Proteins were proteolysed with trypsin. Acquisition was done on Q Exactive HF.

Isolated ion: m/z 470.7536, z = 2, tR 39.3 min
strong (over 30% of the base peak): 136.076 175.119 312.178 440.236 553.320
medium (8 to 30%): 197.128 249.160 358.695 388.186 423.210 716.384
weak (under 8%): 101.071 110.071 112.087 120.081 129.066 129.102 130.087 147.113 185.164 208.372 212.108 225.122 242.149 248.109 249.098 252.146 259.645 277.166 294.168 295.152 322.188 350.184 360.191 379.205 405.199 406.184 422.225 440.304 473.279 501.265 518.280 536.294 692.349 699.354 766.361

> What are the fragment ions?
- imm. Y, 136.08
- y3, 440.24
- y4, 553.32
- y1, 175.12
- y2, 312.18
- a2, 197.13
- y5, 716.38
- y3-NH3, 423.21
- b3, 388.19
- y5^2, 358.70
- y4^2, 277.17
- imm. H, 110.07
- y3-H2O, 422.23
- a3, 360.19
- imm. Q, 101.07
- b2, 225.12
- y4-NH3, 536.29
- y5-NH3^2, 350.18
- y2-NH3, 295.15
- y2-H2O, 294.17
- internal LQ, 242.15
- y5-NH3, 699.35
- a4, 473.28
- b4, 501.27
- imm. R-NH3, 112.09

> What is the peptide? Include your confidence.
(pyro)-QLYLQHR, 0.99

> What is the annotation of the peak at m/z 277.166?
The peak at m/z 277.166 is assigned to y4^2, which represents the last 4 residues (LQHR), charge 2+.

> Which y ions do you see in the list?
y1, y2, y3, y4 and y5.

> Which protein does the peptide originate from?
Alpha-N-acetylglucosaminidase (NAGLU, P54802), residues 222 to 228.